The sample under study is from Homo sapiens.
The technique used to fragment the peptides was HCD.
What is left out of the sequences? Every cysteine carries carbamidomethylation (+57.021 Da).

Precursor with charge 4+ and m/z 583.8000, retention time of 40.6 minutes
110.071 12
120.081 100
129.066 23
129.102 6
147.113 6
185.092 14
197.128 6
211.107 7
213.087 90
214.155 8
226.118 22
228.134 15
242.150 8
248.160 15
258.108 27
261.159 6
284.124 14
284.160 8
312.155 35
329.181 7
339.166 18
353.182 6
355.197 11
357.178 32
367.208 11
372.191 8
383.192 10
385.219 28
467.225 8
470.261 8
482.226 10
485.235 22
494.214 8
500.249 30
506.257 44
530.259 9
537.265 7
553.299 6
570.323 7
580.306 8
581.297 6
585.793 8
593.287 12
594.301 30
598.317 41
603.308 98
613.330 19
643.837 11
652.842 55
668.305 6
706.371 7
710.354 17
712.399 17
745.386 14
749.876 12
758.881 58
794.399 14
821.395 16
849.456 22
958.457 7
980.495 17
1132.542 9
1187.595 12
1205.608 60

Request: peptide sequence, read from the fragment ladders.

Precursor at m/z 583.8000 and 4+, hence neutral mass 2331.171 Da.

Beginning at water plus a proton (19.018), read the y ions from the C-terminus:
y1 147.113: +128.095 = K
y2 248.160: +101.047 = T
y3 385.219: +137.059 = H
y4 500.249: +115.030 = D
y5 613.330: +113.081 = L/I
y6 712.399: +99.069 = V
y7 849.456: +137.057 = H
y8 980.495: +131.039 = M
y10 1205.608: +225.113 = possibly P + Q (order not shown)
Step from the last y ion to MH+: 1126.57 = a gap (residues unknown)

b ladder, read from the N-terminal end, beginning with a proton (1.007):
b 129.066: +128.059 = possibly Q, or A + G (order not shown)
b 258.108: +129.042 = E
b 357.178: +99.070 = V
b 485.235: +128.057 = Q
b 598.317: +113.082 = L/I
b 745.386: +147.069 = F

From b 745.386, y 1205.608 and the neutral mass: 382.19 = a gap (residues unknown)

Combined: <gap 128.059>EVQLF<gap 382.19><gap 225.113>MHVLDHTK. These steps give only the mass of each gap. Each L may be isoleucine.

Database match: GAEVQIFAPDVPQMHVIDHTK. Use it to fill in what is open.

The gap of 128.059 is GA, calculated 128.059.
The gap of 382.19 is APDV, calculated 382.185.
The gap of 225.113 is PQ, calculated 225.111.
The whole peptide comes to 2331.168 Da, against 2331.171 measured.

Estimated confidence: high, 99%
Fragment ions:
  110.071 imm(H)
  120.081 imm(F)
  129.066 b2
  129.102 y1-H2O
  147.113 y1
  185.092 int PD-CO
  197.128 int VP
  213.087 int PD
  214.155 int QI-CO
  226.118 int PQ
  228.134 int VQ
  242.150 int QI
  248.160 y2
  258.108 b3
  261.159 int IF
  284.124 int APD
  312.155 int PDV
  329.181 a4
  339.166 b4-H2O
  357.178 b4
  367.208 y3-H2O
  383.192 int APDV
  385.219 y3
  467.225 b5-H2O
  470.261 int EVQI
  485.235 b5
  494.214 int PQMH
  500.249 y4
  506.257 y13^3
  537.265 int PDVPQ
  570.323 a6
  580.306 b6-H2O
  581.297 b6-NH3
  593.287 int PQMHV
  594.301 y10-H2O^2
  598.317 b6
  603.308 y10^2
  613.330 y5
  643.837 y11-H2O^2
  652.842 y11^2
  668.305 int PDVPQM
  706.371 int PQMHVI
  710.354 y12^2
  712.399 y6
  745.386 b7
  749.876 y13-H2O^2
  758.881 y13^2
  794.399 y14^2
  849.456 y7
  980.495 y8
  1187.595 y10-H2O
  1205.608 y10